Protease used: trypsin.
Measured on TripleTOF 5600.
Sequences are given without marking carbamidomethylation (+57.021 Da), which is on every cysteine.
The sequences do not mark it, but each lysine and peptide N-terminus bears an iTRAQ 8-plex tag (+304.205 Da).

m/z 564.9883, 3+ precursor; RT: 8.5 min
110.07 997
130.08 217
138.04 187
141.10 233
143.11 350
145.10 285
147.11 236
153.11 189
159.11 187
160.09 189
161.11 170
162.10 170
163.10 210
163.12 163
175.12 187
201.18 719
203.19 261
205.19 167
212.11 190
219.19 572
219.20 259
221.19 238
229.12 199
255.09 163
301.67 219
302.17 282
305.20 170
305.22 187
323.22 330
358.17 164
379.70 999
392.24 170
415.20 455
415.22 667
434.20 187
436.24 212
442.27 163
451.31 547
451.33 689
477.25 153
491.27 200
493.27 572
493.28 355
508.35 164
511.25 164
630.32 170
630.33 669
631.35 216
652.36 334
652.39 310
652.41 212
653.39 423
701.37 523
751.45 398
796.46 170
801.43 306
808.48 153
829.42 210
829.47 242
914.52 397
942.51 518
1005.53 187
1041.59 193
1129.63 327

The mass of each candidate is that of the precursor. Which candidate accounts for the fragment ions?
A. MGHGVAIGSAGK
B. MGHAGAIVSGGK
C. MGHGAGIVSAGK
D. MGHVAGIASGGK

Answer: B, MGHAGAIVSGGK. Matches among the b and y ions: 4 for A, 12 for B, 5 for C and 6 for D.

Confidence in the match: very strong
Peaks accounted for:
110.07 → imm(H)
379.70 → b5++
415.22 → b6++
451.33 → y1
493.27 → b2
508.35 → y2
630.33 → b3
652.39 → y4
701.37 → b4
751.45 → y5
801.43 → a6
829.42 → b6
914.52 → a7
942.51 → b7
1041.59 → b8